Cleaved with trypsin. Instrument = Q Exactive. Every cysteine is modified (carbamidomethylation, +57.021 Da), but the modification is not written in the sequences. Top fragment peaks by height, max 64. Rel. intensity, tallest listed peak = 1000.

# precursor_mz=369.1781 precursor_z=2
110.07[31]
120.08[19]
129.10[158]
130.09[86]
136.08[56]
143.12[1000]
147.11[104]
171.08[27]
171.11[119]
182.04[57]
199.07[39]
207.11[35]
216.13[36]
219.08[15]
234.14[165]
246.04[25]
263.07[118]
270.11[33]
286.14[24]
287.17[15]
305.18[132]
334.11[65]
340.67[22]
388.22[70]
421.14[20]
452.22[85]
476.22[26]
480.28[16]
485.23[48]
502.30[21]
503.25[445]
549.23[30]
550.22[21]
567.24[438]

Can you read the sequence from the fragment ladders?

Precursor at m/z 369.1781 and 2+, hence neutral mass 736.342 Da.

y-ion series, C-terminus onward, starting at 19.018 (water plus a proton):
y1 147.11: +128.09 = K
y2 234.14: +87.03 = S
y3 305.18: +71.04 = A
y4 452.22: +147.04 = M(+15.99)
y5 567.24: +115.02 = D
Going from the last y ion to the whole peptide (MH+): 170.11 = possibly A + V, or G + L/I

b ions, from the N-terminus, starting at a proton (1.007):
b2 171.11: +170.10 = possibly A + V, or G + L/I
b3 286.14: +115.03 = D

That gives {170.10}DM(+15.99)ASK; these steps do not settle the rest.

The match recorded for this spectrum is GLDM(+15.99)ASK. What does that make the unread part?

170.10 Da is GL, whose residues add up to 170.106.
The peptide's calculated mass is 736.343 Da.

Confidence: 99%
Peaks accounted for:
m/z 147.11: y1
m/z 234.14: y2
m/z 305.18: y3
m/z 452.22: y4
m/z 567.24: y5
m/z 340.67: y6^2+
m/z 171.11: b2
m/z 286.14: b3
m/z 129.10: y1-H2O
m/z 130.09: y1-NH3
m/z 216.13: y2-H2O
m/z 287.17: y3-H2O
m/z 388.22: y4-CH4SO
m/z 503.25: y5-CH4SO
m/z 549.23: y5-H2O
m/z 550.22: y5-NH3
m/z 143.12: a2
m/z 219.08: internal M(+15.99)A
m/z 263.07: internal DM(+15.99)
m/z 334.11: internal DM(+15.99)A
m/z 421.14: internal DM(+15.99)AS